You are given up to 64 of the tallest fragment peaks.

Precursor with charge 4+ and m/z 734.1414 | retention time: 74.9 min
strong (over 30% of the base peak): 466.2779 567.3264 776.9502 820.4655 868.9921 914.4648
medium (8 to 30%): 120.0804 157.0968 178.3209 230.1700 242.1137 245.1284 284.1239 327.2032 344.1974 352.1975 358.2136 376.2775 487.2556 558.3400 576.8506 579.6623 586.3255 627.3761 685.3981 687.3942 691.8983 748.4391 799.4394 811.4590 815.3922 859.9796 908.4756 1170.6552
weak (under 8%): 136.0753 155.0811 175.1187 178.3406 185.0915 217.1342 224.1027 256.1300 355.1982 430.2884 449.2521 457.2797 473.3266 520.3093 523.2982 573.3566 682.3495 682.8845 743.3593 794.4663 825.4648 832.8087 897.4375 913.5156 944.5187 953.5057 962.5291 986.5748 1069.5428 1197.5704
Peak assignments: 175.1187 -> y1 +R; 466.2779 -> y4 +PPP; 567.3264 -> y5 +T; 682.3495 -> y6 +D; 520.3093 -> y7++ +K[TMT6plex]; 576.8506 -> y8++ +L; 627.3761 -> y9++ +T; 691.8983 -> y10++ +E; 748.4391 -> y11++ +L; 776.9502 -> y12++ +G; 820.4655 -> y13++ +S; 868.9921 -> y14++ +P; 579.6623 -> y14+++; 344.1974 -> b3 +VPF; 457.2797 -> b4 +L; 586.3255 -> b5 +E; 685.3981 -> b6 +V; 799.4394 -> b7 +N; 914.4648 -> b8 +D; 1197.5704 -> b11 +PGE; 352.1975 -> y3-NH3; 449.2521 -> y4-NH3; 682.8845 -> y10-H2O++; 811.4590 -> y13-H2O++; 859.9796 -> y14-H2O++; 953.5057 -> y16-NH3++; 897.4375 -> b8-NH3; 155.0811 -> PG internal; 157.0968 -> PS-CO internal; 185.0915 -> PS internal; 217.1342 -> PF-CO internal; 224.1027 -> PSG-H2O internal; 242.1137 -> PSG internal; 245.1284 -> PF internal; 284.1239 -> PGE internal; 355.1982 -> PSGL internal; 358.2136 -> PFL internal; 487.2556 -> PFLE internal; 120.0804 -> immonium F; 230.1700 -> cleaved tag
Peptide call: VPFLEVNDPGEPSGLETLK[TMT6plex]DTPPPR
P(correct): 99%
Next best: none
Chemical formula: C129[13C]4H210N31[15N]O42
Calculated monoisotopic mass: 2932.5385 Da
Backbone bonds with an ion: 18 of 24
Source protein: Sulfotransferase 1A3 (SULT1A3, P0DMM9)
Location: 79-103
Protein's organism: Homo sapiens
Measured neutral mass: 2932.536 Da
Order not shown by the fragments: V1-F3, P9-E11

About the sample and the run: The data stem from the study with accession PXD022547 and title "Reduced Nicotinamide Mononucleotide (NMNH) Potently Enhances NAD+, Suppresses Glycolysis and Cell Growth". The sample material stems from Homo sapiens. Experimental condition: material: cultured cells. Proteolytic enzyme: trypsin. Fragment spectra were generated by HCD and measured on Orbitrap Fusion Lumos.